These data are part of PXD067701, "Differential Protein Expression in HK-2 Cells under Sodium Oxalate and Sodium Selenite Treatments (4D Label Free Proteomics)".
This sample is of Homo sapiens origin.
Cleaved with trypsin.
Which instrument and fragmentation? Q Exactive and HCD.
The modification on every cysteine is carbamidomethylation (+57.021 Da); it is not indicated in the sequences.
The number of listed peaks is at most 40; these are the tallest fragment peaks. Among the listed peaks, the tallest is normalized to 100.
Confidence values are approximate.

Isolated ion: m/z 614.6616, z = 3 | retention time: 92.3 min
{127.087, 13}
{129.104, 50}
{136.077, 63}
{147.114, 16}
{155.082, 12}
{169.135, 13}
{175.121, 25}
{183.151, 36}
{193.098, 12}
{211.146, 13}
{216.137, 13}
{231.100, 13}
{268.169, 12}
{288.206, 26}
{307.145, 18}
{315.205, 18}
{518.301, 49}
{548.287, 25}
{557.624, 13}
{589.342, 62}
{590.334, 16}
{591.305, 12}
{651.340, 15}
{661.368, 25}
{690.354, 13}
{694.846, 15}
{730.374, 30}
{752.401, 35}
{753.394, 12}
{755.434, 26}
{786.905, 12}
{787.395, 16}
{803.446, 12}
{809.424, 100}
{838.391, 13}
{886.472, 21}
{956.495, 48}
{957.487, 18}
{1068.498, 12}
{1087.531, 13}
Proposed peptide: HENITTAATEIIGAICK, 0.90
Modifications: only the fixed ones
Formula: C78H132N22O27S
Theoretical neutral mass: 1840.9353 Da
Precursor error: +15.0 ppm
Matched intensity: 20%
Cleavages seen: 6 of 16
Protein match: Small subunit processome component 20 homolog (UTP20, O75691)
Location: 1629-1645
Species: Homo sapiens
Residues the ladder does not order: H1-A8, T9-E10, G13-I15
What each peak is:
ion	m/z
y1 +K	147.114
y2 +C	307.145
y5 +GAI	548.287
y6 +I	661.368
b8	838.391
b10 +TE	1068.498
b11++ +I	591.305
y1-H2O	129.104
y8-NH3	886.472